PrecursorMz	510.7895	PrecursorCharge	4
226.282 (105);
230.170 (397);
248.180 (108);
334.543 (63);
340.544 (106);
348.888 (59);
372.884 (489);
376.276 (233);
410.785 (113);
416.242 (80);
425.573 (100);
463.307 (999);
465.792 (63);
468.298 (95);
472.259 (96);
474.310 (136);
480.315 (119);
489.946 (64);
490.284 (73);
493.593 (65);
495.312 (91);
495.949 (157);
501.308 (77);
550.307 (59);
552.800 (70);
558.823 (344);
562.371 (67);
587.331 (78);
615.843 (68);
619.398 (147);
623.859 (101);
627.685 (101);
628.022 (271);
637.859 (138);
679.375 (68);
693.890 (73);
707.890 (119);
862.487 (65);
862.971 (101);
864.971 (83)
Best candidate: (tmt)-RK(tmt)EEN(deam)GTM(ox)GVSK(tmt)
Conf.: 99%
Lower-ranked matches: none
Mods: a TMT 6/10/11-plex tag on the N-terminus, a TMT 6/10/11-plex tag on K2, deamidation on N5, oxidation on M8 and a TMT 6/10/11-plex tag on K12
Elemental formula: C77[13C]12H153N20[15N]3O28S
Backbone bonds with an ion: 8 of 11
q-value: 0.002
Protein's organism: Homo sapiens
Residues whose order the peaks leave open: R1-E4
Peaks accounted for:
226.282 (105) "?";
230.170 (397) "intact tag";
248.180 (108) "?";
334.543 (63) "b4³⁺";
340.544 (106) "?";
348.888 (59) "?";
372.884 (489) "b5³⁺";
376.276 (233) "y1";
410.785 (113) "?";
416.242 (80) "?";
425.573 (100) "b7³⁺";
463.307 (999) "y2";
465.792 (63) "?";
468.298 (95) "?";
472.259 (96) "?";
474.310 (136) "?";
480.315 (119) "?";
489.946 (64) "?";
490.284 (73) "?";
493.593 (65) "b9³⁺";
495.312 (91) "?";
495.949 (157) "?";
501.308 (77) "b4²⁺";
550.307 (59) "b5-NH3²⁺";
552.800 (70) "?";
558.823 (344) "b5²⁺";
562.371 (67) "y3";
587.331 (78) "b6²⁺";
615.843 (68) "?";
619.398 (147) "y4";
623.859 (101) "?";
627.685 (101) "?";
628.022 (271) "?";
637.859 (138) "b7²⁺";
679.375 (68) "?";
693.890 (73) "?";
707.890 (119) "?";
862.487 (65) "?";
862.971 (101) "?";
864.971 (83) "?"

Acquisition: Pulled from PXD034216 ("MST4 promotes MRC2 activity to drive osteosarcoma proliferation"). Organism: Homo sapiens. Conditions of this sample: strain: SaOS-2; material: osteosarcoma cells; tmt mix: MST4 overexpression and empty vector control, three replicates each. Enzymatic digestion was performed using trypsin. Recorded with HCD fragmentation (instrument: Orbitrap Fusion).